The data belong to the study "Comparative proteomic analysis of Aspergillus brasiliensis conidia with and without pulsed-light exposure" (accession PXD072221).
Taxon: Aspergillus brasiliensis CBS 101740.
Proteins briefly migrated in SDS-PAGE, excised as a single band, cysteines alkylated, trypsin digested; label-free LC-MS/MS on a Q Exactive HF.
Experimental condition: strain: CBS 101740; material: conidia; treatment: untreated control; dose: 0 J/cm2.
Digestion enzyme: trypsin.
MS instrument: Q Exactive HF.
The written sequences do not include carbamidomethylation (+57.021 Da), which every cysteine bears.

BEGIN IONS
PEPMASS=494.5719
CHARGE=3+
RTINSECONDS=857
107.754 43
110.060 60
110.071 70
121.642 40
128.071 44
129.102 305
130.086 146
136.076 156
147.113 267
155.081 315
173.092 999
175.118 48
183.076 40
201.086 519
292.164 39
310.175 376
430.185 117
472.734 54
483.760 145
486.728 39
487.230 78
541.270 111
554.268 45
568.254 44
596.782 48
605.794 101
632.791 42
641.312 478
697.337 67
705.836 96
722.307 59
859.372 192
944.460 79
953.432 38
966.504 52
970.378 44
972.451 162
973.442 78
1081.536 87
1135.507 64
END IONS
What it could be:
* AEAEDSYRHIYK (prob. 99%)
PTMs: none
Calculated mass: 1480.6947 Da
Intensity explained: 70%
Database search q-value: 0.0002
Organism: Aspergillus brasiliensis
Measured neutral mass: 1480.694 Da
Peak assignments:
147.113,y1
310.175,y2
966.504,y7
483.760,y7++
1081.536,y8
541.270,y8++
605.794,y9++
641.312,y10++
705.836,y11++
201.086,b2
129.102,y1-H2O
130.086,y1-NH3
292.164,y2-H2O
596.782,y9-H2O++
183.076,b2-H2O
173.092,a2
110.071,imm(H)
136.076,imm(Y)